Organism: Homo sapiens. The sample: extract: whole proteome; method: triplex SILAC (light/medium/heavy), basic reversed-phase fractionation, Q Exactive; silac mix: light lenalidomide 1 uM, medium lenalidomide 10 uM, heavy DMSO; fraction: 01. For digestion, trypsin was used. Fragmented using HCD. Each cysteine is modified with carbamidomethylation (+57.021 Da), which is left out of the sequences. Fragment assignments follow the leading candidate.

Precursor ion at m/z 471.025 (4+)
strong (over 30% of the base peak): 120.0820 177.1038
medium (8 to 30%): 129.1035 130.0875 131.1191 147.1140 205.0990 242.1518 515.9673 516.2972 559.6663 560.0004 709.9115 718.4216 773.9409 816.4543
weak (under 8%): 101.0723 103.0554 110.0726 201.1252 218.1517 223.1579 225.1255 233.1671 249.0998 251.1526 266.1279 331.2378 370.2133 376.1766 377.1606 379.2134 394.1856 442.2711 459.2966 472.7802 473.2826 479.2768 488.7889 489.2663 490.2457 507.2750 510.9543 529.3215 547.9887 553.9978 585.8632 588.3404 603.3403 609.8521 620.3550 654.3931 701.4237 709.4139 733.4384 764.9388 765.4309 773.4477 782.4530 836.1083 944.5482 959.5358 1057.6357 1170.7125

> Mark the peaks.
y1 147.1140, y2 218.1517, y3 331.2378, y4 459.2966, y5 588.3404, y6 701.4237, y7 816.4543, y8 944.5482, y8++ 472.7802, y9 1057.6357, y9++ 529.3215, y10 1170.7125, y10++ 585.8632, y11++ 654.3931, y12++ 718.4216, y13++ 782.4530, y14+++ 559.6663, b2 205.0990, y1-H2O 129.1035, y1-NH3 130.0875, y2-NH3 201.1252, y4-NH3 442.2711, y12-H2O++ 709.4139, y12-NH3++ 709.9115, y13-H2O++ 773.4477, y13-NH3++ 773.9409, a2 177.1038, internal HI-CO 223.1579, internal LQ 242.1518, internal HI 251.1526, internal QH 266.1279, internal LQQ 370.2133, internal QHI 379.2134, internal QQH 394.1856, internal LQQH 507.2750, Q immonium 101.0723, H immonium 110.0726, F immonium 120.0820, y14+++ M+1 560.0004

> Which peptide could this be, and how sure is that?
1. GFLQQHILKDLEQLAK	0.99

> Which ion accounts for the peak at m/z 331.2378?
The signal at m/z 331.2378 corresponds to y3, namely the last 3 residues (LAK), charge 1+.

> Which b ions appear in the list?
b2.

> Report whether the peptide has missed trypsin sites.
It contains 1, located after K9.